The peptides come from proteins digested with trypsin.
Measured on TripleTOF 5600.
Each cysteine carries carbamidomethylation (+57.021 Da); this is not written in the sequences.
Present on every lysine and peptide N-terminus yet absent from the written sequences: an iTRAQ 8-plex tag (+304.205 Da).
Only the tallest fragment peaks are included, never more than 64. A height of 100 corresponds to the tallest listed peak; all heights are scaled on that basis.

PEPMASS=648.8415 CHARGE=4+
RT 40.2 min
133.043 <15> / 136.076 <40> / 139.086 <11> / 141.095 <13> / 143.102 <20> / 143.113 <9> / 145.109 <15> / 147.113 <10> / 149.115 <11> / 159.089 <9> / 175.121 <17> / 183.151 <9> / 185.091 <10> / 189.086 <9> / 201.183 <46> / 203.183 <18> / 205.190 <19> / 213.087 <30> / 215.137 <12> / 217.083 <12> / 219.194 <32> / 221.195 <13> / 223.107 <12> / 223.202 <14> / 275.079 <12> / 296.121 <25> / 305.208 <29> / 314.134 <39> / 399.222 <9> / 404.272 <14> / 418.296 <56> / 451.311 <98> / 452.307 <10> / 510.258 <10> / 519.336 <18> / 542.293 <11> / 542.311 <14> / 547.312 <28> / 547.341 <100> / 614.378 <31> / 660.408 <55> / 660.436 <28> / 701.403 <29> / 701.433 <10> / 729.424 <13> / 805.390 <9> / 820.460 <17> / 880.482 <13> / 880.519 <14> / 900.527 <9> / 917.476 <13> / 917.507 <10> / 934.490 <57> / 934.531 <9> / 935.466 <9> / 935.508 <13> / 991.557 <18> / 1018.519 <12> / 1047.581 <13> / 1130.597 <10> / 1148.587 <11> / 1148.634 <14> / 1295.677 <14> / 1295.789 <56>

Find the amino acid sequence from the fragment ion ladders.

The 4+ precursor at m/z 648.8415 corresponds to a neutral mass of 2591.337 Da.

The y series is read from the C-terminus and starts from water plus a proton (19.018):
y1 451.311: +432.293 = K(+304.21)
y2 614.378: +163.067 = Y
y3 701.403: +87.025 = S
y5 917.476: +216.073 = a gap (could be D + T, or E + S, in either order)
y6 1018.519: +101.043 = T
Delta mass, final y ion to intact peptide (MH+): 1573.83 = an unread stretch

b ions read from the N-terminal end; the starting point is a proton (1.007):
b1 418.296: +417.289 = L/I with the terminal +304.21
b2 547.341: +129.045 = E
b3 660.436: +113.095 = L/I
b4 820.460: +160.024 = C(+57.02)
b5 934.490: +114.030 = N
b6 1047.581: +113.091 = L/I
b7 1148.634: +101.053 = T

Given the precursor mass, the b ion at 1148.634 and the y ion at 1018.519 break bonds that are 426.20 apart: an unread stretch

What the steps support is LELCNLT(426.20 Da)T(216.073 Da)SYK; they leave the rest open. Mass does not tell L from I, so L stands for either.

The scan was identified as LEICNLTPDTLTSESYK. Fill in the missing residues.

The gap of 426.20 is PDTL, calculated 426.211.
The gap of 216.073 is SE, calculated 216.075.
Whole peptide: calculated 2591.361 Da, measured 2591.337.

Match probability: 99%
Assignments:
133.043: immonium C(cam)
136.076: immonium Y
296.121: int. TPD-H2O
314.134: int. TPD
418.296: b1
451.311: y1
519.336: a2
547.341: b2
614.378: y2
660.436: b3
701.403: y3
820.460: b4
917.476: y5
934.490: b5
1018.519: y6
1047.581: b6
1130.597: b7-H2O
1148.634: b7